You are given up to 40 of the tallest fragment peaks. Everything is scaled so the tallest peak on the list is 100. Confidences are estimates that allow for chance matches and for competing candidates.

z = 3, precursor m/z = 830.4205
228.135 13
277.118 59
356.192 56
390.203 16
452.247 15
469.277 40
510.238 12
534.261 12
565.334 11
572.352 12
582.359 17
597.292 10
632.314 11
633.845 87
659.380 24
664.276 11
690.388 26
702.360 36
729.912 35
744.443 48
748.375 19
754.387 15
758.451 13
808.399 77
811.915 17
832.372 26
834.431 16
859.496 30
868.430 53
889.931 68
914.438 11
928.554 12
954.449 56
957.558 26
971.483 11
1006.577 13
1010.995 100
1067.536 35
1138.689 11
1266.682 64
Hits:
  LNQILEYPDPVGHVFSEAFWK, 90%
Elemental formula: C119H169N27O32 | Theoretical neutral mass: 2488.2427 Da | Error: -1.2 ppm | Share of listed intensity explained: 44% | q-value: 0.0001 | Order not fixed by the main ion series: L1-N2, P8-D9, P10-V14, F15-K21
Marked peaks:
228.135 13 b2
277.118 59 ?
356.192 56 b3
390.203 16 ?
452.247 15 b4-NH3
469.277 40 b4
510.238 12 ?
534.261 12 ?
565.334 11 b5-NH3
572.352 12 ?
582.359 17 b5
597.292 10 ?
632.314 11 ?
633.845 87 ?
659.380 24 ?
664.276 11 ?
690.388 26 ?
702.360 36 y12^2
729.912 35 ?
744.443 48 ?
748.375 19 ?
754.387 15 ?
758.451 13 ?
808.399 77 y14^2
811.915 17 ?
832.372 26 ?
834.431 16 ?
859.496 30 ?
868.430 53 ?
889.931 68 y15^2
914.438 11 y7
928.554 12 ?
954.449 56 y16^2
957.558 26 ?
971.483 11 ?
1006.577 13 ?
1010.995 100 y17^2
1067.536 35 y18^2
1138.689 11 ?
1266.682 64 ?

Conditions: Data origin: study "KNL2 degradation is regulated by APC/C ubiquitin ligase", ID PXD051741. The biological source of the sample is Arabidopsis thaliana. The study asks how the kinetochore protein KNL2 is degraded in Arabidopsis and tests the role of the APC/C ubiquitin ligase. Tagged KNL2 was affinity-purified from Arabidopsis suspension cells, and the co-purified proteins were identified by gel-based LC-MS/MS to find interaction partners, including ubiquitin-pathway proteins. Experimental condition: extract: IgG bead affinity purification, in-gel tryptic digest. Protease used: trypsin. Instrument | maXis.